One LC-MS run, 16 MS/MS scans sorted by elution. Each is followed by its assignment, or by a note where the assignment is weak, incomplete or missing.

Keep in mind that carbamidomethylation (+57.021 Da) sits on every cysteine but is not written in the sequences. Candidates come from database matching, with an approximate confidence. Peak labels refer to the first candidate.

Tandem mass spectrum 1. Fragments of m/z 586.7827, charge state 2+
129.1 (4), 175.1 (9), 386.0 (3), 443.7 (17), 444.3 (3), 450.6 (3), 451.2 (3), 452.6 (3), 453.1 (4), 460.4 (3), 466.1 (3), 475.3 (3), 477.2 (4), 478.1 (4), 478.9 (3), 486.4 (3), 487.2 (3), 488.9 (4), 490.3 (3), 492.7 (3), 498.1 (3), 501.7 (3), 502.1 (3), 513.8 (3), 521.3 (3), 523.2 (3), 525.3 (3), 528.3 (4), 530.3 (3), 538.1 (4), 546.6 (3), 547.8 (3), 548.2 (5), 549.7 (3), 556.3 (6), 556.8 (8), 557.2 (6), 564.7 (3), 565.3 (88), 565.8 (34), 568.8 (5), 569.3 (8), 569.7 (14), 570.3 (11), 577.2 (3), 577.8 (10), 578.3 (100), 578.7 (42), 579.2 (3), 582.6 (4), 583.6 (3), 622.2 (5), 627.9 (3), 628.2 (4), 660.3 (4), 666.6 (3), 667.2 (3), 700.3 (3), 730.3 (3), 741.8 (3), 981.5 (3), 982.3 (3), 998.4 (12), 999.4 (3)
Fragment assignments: -
Suggested sequence: unknown

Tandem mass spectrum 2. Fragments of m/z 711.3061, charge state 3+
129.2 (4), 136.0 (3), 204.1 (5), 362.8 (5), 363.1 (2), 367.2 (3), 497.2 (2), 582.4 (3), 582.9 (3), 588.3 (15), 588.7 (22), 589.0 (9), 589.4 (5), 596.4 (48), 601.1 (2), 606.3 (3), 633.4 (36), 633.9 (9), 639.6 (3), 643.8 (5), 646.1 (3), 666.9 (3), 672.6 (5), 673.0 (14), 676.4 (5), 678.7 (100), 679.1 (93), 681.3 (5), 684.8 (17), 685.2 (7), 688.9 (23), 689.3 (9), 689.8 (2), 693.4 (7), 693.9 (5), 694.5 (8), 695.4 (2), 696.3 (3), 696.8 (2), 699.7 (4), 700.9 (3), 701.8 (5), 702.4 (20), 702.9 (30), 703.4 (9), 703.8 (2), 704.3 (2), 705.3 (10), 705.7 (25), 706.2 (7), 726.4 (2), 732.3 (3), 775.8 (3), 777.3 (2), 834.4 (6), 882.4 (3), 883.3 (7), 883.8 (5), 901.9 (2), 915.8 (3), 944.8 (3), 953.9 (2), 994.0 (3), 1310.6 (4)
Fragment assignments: y1-H2O 129.2, y2 204.1, b7-H3PO4++ 362.8, y3 367.2, b10++ 497.2, y5 582.4, b13++ 582.9, y21-H3PO4+++ 588.7, y20-H2O+++ 596.4, parent-H3PO4+++ 678.7, parent-H2O+++ 705.7, y7 726.4, b17++ 732.3, b18++ 775.8, b19-H3PO4++ 777.3, b20-H3PO4++ 834.4, y21-H3PO4++ 882.4, b20++ 883.3, b21-H3PO4++ 915.8, y16 1310.6
Suggested sequence: NRGNRGS[+79.9663]GGGGGGGGQGSTNYGK
Confidence: fairly high
Modified residues: phosphorylation on S7; Chemical formula: C78H127N34O35P; Precursor mass error: +1.1 ppm; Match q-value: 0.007

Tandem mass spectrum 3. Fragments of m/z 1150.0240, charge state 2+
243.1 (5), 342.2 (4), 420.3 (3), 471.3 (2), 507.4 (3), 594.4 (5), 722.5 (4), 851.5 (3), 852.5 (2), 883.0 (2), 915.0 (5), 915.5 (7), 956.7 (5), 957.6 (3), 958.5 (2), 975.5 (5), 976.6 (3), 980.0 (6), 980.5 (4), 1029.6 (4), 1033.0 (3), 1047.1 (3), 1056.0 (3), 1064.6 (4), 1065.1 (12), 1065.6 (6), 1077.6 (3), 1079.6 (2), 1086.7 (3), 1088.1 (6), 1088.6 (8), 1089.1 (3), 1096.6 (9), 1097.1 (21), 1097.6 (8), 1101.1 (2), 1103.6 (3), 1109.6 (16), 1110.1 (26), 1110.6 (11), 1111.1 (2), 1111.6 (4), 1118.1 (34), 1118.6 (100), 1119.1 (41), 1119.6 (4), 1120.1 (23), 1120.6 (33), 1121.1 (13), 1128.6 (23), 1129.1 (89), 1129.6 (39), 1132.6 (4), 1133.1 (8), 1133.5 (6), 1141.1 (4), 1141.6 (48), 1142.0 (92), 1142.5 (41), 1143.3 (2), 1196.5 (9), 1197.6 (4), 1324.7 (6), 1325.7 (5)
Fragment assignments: b2 243.1, b3 342.2, y4 420.3, b4 471.3, y5 507.4, y6 594.4, y7 722.5, y8 851.5, y16++ 915.0, b8 975.5, b8 iso1 976.6, y9 980.5, y19++ 1064.6, b9-NH3 1086.7, b9 1103.6, y10 1109.6, parent-H2O++ 1141.1, y11 1196.5, y11 iso1 1197.6, y12 1324.7, y12 iso1 1325.7
Suggested sequence: [+43.0058]-QAVEM[+15.9949]KNDKSEEEQSSSSVK
Confidence: low

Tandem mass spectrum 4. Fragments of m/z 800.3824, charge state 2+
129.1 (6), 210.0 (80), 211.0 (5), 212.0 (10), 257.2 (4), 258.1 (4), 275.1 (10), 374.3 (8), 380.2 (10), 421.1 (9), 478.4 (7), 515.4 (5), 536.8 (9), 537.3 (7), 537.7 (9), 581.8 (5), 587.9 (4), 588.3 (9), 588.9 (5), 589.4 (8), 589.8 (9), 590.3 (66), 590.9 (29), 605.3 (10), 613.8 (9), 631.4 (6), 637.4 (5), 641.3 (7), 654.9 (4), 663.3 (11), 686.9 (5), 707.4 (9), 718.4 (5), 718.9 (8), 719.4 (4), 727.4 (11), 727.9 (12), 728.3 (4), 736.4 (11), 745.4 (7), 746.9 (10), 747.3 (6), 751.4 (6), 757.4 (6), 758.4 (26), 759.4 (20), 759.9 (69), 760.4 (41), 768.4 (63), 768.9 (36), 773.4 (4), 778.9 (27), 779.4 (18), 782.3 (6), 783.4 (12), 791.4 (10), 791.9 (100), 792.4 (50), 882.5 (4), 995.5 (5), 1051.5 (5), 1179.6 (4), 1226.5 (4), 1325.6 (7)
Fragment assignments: y1-H2O 129.1, y2-H2O 257.2, y2-NH3 258.1, y2 275.1, y3 374.3, b4-NH3 588.3, b4 605.3, b9++ 613.8, y5 631.4, b10++ 663.3, b5 718.4, y6-H2O or b11++ 727.4, y6 745.4, parent-H2O++ 791.4, parent-NH3++ 792.4, y7 882.5, y8 995.5, b9 1226.5, b10 1325.6
Suggested sequence: [+43.0058]-RM[+15.9949]EELHNQEVQK
Confidence: low

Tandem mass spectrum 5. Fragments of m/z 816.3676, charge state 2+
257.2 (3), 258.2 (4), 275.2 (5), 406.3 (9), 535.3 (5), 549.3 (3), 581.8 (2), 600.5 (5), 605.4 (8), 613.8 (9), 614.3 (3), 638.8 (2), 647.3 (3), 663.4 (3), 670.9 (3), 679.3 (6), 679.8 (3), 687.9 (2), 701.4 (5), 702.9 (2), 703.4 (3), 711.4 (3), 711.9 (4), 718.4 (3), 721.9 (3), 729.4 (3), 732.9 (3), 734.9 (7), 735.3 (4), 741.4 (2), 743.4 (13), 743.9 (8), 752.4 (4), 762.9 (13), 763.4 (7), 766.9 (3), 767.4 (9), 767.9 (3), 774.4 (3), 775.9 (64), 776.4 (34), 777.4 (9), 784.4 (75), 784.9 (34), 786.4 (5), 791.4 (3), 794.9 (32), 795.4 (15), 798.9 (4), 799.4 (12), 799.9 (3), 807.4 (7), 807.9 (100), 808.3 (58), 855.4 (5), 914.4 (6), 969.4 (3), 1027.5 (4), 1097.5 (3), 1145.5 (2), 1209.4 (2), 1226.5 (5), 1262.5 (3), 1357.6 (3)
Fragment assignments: y2-H2O 257.2, y2-NH3 258.2, y2 275.2, y3 406.3, y4 535.3, b4 605.4, b9++ 613.8, y5 663.4, b5-NH3 701.4, b5 718.4, b11++ 743.4, y6 777.4, parent-H2O++ 807.4, parent-NH3++ 808.3, b6 855.4, y7 914.4, b7 969.4, y8 1027.5, b8 1097.5, b9-NH3 1209.4, b9 1226.5, b10 1357.6
Suggested sequence: [+43.0058]-RM[+15.9949]EELHNQEMQK
Confidence: low

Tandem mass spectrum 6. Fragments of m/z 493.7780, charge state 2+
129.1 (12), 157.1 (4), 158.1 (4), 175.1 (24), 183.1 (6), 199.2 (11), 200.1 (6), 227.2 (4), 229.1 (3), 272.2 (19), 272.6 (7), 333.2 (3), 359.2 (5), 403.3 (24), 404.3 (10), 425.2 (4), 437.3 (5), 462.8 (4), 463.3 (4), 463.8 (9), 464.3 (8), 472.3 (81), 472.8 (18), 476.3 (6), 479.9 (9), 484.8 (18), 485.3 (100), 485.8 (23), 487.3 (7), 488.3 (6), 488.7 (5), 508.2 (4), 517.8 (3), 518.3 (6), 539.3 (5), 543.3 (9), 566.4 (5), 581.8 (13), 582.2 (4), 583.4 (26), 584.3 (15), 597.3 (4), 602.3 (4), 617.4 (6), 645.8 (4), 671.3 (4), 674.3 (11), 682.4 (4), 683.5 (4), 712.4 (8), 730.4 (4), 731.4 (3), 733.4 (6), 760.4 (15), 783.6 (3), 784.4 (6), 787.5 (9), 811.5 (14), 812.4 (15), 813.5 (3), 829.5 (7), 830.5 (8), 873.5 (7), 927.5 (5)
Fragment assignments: y1-H2O 157.1, y1-NH3 158.1, y1 175.1, y3 333.2, parent-H2O++ 484.8, y6-NH3 543.3, b6 597.3, y7 617.4, y8 674.3, y9 787.5, b9 812.4, b9 iso1 813.5
Suggested sequence: [+43.0058]-RLGGGLGGTR
Confidence: medium

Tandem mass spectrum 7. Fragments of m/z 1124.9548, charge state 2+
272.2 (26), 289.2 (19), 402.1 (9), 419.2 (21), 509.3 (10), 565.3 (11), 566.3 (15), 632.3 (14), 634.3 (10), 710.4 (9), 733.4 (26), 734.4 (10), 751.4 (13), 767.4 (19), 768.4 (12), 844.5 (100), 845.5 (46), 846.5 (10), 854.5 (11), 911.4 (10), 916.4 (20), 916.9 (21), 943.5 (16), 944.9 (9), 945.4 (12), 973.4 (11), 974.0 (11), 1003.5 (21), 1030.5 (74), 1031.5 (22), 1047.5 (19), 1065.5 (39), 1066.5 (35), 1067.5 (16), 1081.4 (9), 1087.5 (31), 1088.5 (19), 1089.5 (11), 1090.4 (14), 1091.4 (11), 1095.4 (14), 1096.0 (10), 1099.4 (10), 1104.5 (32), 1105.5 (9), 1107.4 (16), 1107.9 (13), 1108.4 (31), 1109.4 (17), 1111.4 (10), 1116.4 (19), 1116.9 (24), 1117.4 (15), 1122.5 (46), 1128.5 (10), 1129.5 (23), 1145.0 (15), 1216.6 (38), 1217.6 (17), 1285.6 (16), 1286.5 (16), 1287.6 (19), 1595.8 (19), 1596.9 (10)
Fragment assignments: y3-NH3 272.2, y3 289.2, b4-NH3 402.1, b4 419.2, y5 509.3, y6 566.3, y8 710.4, y9 767.4, y9 iso1 768.4, y10 854.5, y11 911.4, y13-H2O 1047.5, y13 1065.5, a11 1099.4, y14 1122.5, y15 1285.6
Suggested sequence: [+43.0058]-NM[+15.9949]GGPYGGGNYGPGGSGGSGGYGGR
Confidence: medium

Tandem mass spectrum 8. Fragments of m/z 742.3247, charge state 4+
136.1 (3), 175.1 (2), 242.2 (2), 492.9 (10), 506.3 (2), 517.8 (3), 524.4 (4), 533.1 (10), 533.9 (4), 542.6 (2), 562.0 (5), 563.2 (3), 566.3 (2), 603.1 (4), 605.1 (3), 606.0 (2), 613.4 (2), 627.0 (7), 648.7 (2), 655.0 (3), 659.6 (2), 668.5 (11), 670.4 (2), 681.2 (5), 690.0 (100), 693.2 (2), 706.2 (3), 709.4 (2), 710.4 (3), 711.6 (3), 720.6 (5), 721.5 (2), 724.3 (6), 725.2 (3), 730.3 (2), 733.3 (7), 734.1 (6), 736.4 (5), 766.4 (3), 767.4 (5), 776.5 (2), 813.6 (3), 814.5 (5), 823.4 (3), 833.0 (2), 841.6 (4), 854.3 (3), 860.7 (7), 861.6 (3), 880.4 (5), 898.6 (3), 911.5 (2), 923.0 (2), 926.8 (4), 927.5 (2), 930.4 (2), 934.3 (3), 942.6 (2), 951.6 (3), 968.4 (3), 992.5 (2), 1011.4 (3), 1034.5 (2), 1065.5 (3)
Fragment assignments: -
Suggested sequence: unknown

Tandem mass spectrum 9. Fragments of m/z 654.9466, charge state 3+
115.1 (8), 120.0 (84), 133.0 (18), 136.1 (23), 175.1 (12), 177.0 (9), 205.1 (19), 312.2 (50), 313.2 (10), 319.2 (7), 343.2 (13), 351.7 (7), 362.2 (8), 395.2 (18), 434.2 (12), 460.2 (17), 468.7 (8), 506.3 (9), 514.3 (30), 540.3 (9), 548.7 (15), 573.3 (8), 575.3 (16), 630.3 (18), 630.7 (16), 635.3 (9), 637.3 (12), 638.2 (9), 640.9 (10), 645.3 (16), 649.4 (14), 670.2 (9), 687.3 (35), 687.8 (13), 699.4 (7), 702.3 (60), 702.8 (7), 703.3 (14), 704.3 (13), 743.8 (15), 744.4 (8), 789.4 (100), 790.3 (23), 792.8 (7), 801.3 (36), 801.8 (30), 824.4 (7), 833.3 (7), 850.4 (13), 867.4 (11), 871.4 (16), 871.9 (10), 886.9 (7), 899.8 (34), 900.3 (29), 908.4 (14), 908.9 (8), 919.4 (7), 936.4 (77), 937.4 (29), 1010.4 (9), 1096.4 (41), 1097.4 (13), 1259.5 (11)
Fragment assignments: Imm-F 120.0, Imm-Y 136.1, y1 175.1, a2 177.0, b2 205.1, y2 312.2, y6++ 351.7, b3 362.2, y7++ 395.2, b7++ 434.2, y8++ 468.7, y4 514.3, y9++ 548.7, b5-NH3 573.3, y10++ 630.3, y5 645.3, y11++ 687.3, y6 702.3, y12++ 743.8, y7 789.4, y7 iso1 790.3, y13++ 801.3, b7-NH3 850.4, b7 867.4, y15++ 908.4, y8-NH3 919.4, y8 936.4, y8 iso1 937.4, b8-NH3 1010.4, y9 1096.4, y9 iso1 1097.4, y10 1259.5
Suggested sequence: FGR[+0.9840]DLNYCFSGMSDHR
Confidence: fairly high
Modified residues: citrullination on R3; Chemical formula: C83H119N25O27S2; Precursor mass error: +1.6 ppm; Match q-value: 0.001

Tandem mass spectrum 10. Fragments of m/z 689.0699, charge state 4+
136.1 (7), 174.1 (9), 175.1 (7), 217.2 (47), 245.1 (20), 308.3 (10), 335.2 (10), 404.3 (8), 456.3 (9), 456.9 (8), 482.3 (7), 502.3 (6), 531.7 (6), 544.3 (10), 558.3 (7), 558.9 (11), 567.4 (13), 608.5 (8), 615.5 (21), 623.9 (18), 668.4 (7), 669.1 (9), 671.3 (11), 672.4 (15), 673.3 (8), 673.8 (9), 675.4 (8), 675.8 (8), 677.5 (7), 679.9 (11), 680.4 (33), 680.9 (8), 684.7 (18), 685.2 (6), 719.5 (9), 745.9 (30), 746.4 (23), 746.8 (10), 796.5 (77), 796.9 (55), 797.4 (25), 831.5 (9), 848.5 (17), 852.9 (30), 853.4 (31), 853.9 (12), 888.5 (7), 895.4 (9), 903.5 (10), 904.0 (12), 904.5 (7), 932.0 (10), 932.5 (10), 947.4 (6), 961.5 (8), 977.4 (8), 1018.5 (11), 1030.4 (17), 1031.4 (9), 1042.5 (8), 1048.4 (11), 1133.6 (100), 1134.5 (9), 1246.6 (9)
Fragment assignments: -
Suggested sequence: unassigned

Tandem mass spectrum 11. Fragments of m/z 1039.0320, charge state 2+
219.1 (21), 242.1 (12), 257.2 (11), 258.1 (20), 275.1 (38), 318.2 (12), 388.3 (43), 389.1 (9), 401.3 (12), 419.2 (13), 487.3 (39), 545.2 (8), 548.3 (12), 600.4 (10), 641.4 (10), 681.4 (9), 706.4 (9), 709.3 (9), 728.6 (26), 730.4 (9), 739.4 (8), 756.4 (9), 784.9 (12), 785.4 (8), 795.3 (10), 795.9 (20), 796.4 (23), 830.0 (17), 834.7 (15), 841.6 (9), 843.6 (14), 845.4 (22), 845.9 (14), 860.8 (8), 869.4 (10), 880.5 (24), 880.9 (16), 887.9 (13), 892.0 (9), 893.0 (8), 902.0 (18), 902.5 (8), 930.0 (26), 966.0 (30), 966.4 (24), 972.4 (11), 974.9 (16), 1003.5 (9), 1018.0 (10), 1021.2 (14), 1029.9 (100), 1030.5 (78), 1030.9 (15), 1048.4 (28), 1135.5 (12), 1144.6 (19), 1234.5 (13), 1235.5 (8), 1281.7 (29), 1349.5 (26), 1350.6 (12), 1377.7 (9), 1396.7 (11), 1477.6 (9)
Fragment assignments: b2 219.1, y2-H2O 257.2, y2-NH3 258.1, y2 275.1, b3 318.2, y3 388.3, y3 iso1 389.1, b4-H2O 401.3, b4 419.2, y4 487.3, b5-H2O 548.3, y5 600.4, y11++ 641.4, b6 681.4, y6 728.6, b13++ 739.4, y13++ 756.4, b14++ 795.9, b7 796.4, y14++ 830.0, y7 843.6, b15++ 845.4, y15++ 880.5, b16++ 902.0, y16++ 930.0, b17++ 966.0, y17++ 1003.5, parent-H2O++ 1029.9, b9 1048.4, b10 1135.5, y10 1144.6, b11 1234.5, b11 iso1 1235.5, y11 1281.7, b12 1349.5, b12 iso1 1350.6, y12 1396.7, b13 1477.6
Suggested sequence: AFVTFDDHDSVDKIVIQK
Confidence: high
Modified residues: none; Chemical formula: C94H145N23O30; Precursor mass error: -1.6 ppm; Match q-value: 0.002

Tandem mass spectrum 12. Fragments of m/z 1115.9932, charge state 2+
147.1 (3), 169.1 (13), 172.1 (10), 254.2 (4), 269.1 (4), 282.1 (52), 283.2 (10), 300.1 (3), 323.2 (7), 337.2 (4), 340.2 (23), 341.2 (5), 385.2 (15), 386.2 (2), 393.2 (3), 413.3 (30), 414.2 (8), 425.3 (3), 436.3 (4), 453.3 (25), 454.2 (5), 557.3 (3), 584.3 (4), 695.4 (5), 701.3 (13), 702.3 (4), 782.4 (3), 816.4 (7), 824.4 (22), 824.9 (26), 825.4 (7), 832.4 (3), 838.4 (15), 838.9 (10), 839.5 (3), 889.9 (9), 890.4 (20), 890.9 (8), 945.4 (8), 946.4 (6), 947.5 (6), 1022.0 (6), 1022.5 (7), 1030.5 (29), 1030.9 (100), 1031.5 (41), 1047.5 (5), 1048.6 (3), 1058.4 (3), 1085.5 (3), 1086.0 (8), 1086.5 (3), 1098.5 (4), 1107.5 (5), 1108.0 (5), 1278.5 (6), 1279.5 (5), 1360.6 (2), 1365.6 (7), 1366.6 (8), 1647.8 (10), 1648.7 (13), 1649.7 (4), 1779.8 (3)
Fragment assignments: y1 147.1, b1 172.1, b2 269.1, b3-NH3 323.2, b3 340.2, a4 425.3, b4-NH3 436.3, b4 453.3, b4 iso1 454.2, y4 557.3, b5 584.3, y6 701.3, y6 iso1 702.3, y7 816.4, y15++ 824.4, a8 838.4, y16++ 890.4, y8 945.4, y8 iso1 946.4, y19++ 1030.9, y9 1058.4, y11 1278.5, y11 iso1 1279.5, y12 1365.6, y15 1647.8
Suggested sequence: [+43.0058]-QPAIMPGQSYGLEDGSCSYK
Confidence: fairly high
Modified residues: carbamylation on the N-terminus; Chemical formula: C94H143N25O34S2; Precursor mass error: +2.1 ppm; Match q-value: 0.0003

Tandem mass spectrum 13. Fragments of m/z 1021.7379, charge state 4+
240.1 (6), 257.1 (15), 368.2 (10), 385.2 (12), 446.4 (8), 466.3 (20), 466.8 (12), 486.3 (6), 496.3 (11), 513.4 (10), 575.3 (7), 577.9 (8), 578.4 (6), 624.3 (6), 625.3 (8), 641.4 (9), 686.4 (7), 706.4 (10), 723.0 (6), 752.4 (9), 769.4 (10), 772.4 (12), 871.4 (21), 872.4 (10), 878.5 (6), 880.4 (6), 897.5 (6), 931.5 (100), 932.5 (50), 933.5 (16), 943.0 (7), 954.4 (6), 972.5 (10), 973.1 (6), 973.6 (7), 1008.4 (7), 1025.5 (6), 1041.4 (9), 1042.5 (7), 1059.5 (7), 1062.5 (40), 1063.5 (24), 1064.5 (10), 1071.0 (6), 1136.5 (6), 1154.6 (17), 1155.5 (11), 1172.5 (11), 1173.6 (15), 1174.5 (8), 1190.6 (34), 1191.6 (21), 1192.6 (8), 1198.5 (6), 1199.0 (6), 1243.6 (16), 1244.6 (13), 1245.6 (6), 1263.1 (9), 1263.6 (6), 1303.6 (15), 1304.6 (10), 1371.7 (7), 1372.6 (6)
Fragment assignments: y4 446.4, y8++ 466.3, b4 496.3, y5 575.3, b5 625.3, b12++ 686.4, y6 706.4, b6 772.4, b7 871.4, b7 iso1 872.4, b15++ 878.5, y8 931.5, y8 iso1 932.5, b8-H2O 954.4, b8 972.5, b9-H2O 1041.4, b9 1059.5, y9 1062.5, y9 iso1 1063.5, b10-H2O 1154.6, b10 1172.5, y10-NH3 1173.6, y10-NH3 iso1 1174.5, y10 1190.6, y10 iso1 1191.6, b20++ 1199.0, b11 1243.6, b11 iso1 1244.6, b21++ 1263.1, y11 1303.6, y11 iso1 1304.6, b12 1371.7, b12 iso1 1372.6
Suggested sequence: TQHEEFVTSLAQQQQQQQQQQQQLQMPQMEAEVK via the M+1 peak
Confidence: low
Close rivals: TQHEEFVTSLAQQQQQ[+0.9840]QQQQQQQLQMPQMEAEVK [very low]

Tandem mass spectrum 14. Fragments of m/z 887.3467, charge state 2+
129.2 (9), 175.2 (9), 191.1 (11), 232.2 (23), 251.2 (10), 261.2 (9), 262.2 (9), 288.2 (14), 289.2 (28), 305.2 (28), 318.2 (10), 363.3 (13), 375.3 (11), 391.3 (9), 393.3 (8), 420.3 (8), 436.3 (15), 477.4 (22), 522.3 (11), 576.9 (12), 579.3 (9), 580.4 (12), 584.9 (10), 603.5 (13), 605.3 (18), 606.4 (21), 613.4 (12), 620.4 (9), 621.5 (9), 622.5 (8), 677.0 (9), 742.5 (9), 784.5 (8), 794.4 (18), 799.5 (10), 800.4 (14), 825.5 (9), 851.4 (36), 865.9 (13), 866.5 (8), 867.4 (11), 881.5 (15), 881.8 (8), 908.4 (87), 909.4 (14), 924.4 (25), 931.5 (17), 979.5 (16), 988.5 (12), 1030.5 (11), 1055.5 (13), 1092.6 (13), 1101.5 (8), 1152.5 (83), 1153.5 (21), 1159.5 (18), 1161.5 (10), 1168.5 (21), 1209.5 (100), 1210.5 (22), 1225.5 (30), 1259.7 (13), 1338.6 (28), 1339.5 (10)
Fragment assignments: y1 175.2, b1 191.1, y2 232.2, b3 305.2, y3 363.3, b4 436.3, y4 477.4, y11++ 576.9, y5 606.4, y7 794.4, y8 851.4, b8 866.5, y9 908.4, y9 iso1 909.4, y10 1055.5, y11 1152.5, y11 iso1 1153.5, b12 1168.5, y12 1209.5, y12 iso1 1210.5, y13 1338.6, y13 iso1 1339.5
Suggested sequence: [+43.0058]-M[+15.9949]GGMEGPFGGGMENMGR
Confidence: medium
Close rivals: [+43.0058]-MGGM[+15.9949]EGPFGGGMENMGR [very low]
These differ only in where the modification sits.

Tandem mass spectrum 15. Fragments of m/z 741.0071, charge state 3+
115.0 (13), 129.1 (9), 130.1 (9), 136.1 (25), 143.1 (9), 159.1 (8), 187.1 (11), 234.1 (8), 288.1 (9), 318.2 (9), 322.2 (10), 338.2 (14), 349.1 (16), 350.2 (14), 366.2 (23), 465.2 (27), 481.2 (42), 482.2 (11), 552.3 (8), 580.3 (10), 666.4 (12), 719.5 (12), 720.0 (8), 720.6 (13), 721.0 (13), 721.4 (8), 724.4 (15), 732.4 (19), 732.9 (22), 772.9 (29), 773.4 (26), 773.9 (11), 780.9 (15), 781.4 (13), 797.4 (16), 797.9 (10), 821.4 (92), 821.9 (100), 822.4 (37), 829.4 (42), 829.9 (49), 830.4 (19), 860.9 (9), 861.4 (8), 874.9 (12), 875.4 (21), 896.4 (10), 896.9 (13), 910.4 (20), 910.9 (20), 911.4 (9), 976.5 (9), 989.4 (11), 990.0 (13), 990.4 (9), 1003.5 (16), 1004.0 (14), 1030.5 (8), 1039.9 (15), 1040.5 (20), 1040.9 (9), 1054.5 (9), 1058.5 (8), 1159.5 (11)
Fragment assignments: b1 115.0, y1-H2O 129.1, y1-NH3 130.1, y2 234.1, y11++ 580.3, b14++ 772.9, y16++ 874.9, y17++ 910.4, y19++ 1003.5, y20++ 1054.5, y10 1058.5, y11 1159.5
Suggested sequence: [+43.0058]-ATGEADVEFVTHEDAVAAMSK
Confidence: very low

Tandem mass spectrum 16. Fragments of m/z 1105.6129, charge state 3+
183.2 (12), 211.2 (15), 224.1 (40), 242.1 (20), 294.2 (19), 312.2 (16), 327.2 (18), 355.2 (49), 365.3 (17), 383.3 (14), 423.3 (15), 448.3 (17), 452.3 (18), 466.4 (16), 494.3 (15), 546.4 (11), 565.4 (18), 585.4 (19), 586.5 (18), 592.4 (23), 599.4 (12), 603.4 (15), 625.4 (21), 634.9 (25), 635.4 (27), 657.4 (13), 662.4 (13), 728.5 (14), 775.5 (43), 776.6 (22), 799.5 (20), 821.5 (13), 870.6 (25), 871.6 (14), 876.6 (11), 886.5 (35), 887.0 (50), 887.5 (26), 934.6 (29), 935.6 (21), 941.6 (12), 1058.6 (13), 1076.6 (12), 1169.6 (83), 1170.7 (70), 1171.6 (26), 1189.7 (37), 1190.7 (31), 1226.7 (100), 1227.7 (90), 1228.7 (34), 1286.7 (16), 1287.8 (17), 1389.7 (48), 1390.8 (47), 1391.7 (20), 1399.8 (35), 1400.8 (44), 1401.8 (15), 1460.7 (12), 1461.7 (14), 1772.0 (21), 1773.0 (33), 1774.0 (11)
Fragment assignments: b2-H2O 224.1, b2 242.1, a3 327.2, b3 355.2, b4 452.3, y13++ 585.4, b6-H2O 592.4, y7 657.4, y8 728.5, y9 799.5, y10 870.6, y10 iso1 871.6, y19++ 886.5, y11 941.6, y23-H2O++ 1076.6, y13 1169.6, y13 iso1 1170.7, y25-H2O++ 1189.7, y14 1226.7, y14 iso1 1227.7, y15 1389.7, y15 iso1 1390.8, b29++ 1400.8, y16 1460.7, y19 1772.0
Suggested sequence: [+43.0058]-TPLPSAPVLPELTAIPLTAYGPMAAAAAAAAVVR
Confidence: low

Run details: The analysed material came from Homo sapiens. The protease used was trypsin. These are HCD spectra acquired on Orbitrap Fusion Lumos. Fragment tolerance: 0.5 m/z.